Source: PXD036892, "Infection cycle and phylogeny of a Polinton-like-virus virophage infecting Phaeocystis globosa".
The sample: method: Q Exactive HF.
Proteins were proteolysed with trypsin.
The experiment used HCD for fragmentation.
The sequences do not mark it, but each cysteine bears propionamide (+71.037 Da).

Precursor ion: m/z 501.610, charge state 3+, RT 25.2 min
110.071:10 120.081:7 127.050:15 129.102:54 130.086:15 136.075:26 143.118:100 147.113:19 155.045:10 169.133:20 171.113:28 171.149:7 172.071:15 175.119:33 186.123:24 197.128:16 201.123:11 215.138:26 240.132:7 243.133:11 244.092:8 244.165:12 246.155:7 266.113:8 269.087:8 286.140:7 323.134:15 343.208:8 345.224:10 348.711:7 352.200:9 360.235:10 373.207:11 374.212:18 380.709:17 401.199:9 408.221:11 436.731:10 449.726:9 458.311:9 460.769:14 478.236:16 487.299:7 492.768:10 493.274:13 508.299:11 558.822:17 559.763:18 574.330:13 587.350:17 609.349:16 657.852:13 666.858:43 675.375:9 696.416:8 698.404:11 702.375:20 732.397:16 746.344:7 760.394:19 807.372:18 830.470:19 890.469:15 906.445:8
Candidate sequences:
#1 GLDTTGKKDELVAR, probability 0.99
Formula: C63H111N19O23 | Bonds covered: 11 of 13 | Protein: SAP domain-containing protein (PANT1444_LOCUS2981, A0A7S0E3P0) | Residues: 30-43 | Neutral mass: 1501.808 Da
Ion assignments:
143.12 → a2
171.11 → b2
175.12 → y1
246.16 → y2
286.14 → b3
345.22 → y3
458.31 → y4
508.30 → y9²⁺
558.82 → y10²⁺
587.35 → y5
609.35 → y11²⁺
657.85 → y12-H2O²⁺
666.86 → y12²⁺
702.38 → y6
830.47 → y7